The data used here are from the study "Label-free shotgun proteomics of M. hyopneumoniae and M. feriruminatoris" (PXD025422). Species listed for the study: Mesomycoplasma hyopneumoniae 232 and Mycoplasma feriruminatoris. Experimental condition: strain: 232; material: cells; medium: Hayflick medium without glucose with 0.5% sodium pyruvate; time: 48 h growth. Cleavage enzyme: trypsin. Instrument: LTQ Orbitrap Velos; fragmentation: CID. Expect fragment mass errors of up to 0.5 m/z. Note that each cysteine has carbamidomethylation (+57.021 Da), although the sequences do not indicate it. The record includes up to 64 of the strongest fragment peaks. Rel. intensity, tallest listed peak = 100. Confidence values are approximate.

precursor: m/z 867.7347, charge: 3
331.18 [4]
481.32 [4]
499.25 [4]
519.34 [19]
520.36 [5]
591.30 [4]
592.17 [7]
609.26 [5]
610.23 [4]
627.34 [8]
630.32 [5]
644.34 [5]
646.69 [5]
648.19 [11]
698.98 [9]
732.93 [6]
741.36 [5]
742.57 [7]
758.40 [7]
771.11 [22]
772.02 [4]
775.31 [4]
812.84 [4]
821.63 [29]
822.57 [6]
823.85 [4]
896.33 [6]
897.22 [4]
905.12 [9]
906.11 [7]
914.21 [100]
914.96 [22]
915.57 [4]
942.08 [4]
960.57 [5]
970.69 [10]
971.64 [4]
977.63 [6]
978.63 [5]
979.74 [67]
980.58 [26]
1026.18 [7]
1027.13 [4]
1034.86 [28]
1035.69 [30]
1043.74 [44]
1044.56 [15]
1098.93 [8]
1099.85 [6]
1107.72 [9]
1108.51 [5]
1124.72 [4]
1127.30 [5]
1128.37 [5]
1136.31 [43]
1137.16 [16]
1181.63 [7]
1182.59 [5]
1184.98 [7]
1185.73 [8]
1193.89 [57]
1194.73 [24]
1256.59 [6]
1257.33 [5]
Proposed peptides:
* TNN[+0.9840]GQQMGQTGSSQGFESLEPFKK, probability 95%
Modified residues: deamidation on N3; Chemical formula: C109H169N31O41S; Theoretical neutral mass: 2600.1813 Da; Precursor error: +0.4 ppm; Share of listed intensity explained: 62%; Backbone bonds with an ion: 14 of 23; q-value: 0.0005; Organism: Mesomycoplasma hyopneumoniae; Observed mass: 2600.182 Da
Labelled peaks:
331.18 → b3
499.25 → b5-NH3
519.34 → y4
520.36 → y4 M+1
627.34 → b6-NH3
630.32 → y5-H2O
644.34 → b6
648.19 → y5
698.98 → y12 2+
742.57 → y13 2+
771.11 → y14 2+
775.31 → b7
821.63 → y15 2+
905.12 → y17-H2O 2+
914.21 → y17 2+
970.69 → y18-H2O 2+
979.74 → y18 2+
1034.86 → y19-H2O 2+ or y19-NH3 2+
1043.74 → y19 2+
1107.72 → y20 2+
1124.72 → y9
1136.31 → y21 2+
1181.63 → y10
1182.59 → y10 M+1
1193.89 → y22 2+